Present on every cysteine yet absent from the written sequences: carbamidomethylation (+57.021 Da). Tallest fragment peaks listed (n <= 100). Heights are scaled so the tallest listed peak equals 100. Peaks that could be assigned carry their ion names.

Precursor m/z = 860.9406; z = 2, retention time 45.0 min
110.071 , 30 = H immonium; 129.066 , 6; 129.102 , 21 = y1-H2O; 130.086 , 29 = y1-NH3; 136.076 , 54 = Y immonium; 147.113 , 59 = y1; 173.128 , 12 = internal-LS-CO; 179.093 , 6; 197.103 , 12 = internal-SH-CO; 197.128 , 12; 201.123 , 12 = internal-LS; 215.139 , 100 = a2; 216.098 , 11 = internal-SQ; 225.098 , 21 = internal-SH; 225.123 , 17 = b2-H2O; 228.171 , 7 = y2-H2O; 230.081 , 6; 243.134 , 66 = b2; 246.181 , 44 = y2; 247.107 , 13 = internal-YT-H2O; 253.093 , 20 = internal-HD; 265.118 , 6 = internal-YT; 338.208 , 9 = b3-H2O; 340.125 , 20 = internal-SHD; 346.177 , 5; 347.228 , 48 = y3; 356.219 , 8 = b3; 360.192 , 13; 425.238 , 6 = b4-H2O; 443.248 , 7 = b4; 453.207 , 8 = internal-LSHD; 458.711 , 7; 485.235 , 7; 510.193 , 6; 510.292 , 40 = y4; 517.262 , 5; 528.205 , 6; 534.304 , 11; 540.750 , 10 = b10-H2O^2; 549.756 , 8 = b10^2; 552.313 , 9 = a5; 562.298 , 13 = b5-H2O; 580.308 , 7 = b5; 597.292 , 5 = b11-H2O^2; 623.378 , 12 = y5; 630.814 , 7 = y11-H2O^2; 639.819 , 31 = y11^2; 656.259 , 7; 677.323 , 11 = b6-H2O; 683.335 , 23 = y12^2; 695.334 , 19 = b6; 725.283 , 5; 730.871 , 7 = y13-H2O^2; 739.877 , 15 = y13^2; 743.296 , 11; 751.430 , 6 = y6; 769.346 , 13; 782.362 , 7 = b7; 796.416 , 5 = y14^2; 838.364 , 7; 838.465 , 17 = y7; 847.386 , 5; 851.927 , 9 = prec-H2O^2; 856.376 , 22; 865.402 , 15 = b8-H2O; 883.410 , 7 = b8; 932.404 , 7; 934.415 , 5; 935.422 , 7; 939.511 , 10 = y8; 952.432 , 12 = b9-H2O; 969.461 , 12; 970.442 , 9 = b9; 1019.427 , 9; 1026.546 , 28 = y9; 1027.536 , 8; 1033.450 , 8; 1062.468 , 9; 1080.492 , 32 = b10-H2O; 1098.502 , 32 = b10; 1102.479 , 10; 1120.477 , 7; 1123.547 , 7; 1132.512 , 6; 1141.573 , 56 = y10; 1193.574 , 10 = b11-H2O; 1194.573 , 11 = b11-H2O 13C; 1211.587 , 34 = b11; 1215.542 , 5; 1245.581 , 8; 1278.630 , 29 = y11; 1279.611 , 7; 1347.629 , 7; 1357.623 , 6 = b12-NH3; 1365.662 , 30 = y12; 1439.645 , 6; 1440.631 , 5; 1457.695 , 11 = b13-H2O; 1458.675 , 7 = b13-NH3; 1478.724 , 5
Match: EILSHDSTSQLYTVK
ID confidence: 0.99
Mods: none; Molecular formula: C75H121N19O27; Monoisotopic mass: 1719.8679 Da; Mass error: -0.7 ppm; Bonds covered: 14 of 14

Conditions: Sample species: Homo sapiens. Sample conditions: clinical group: histologically normal; time: adult; material: B cells; extract: basic reversed-phase peptide fractionation; method: basic reversed-phase fractionation, LTQ Orbitrap Elite; fraction: 07. MS2 fragmentation method: HCD.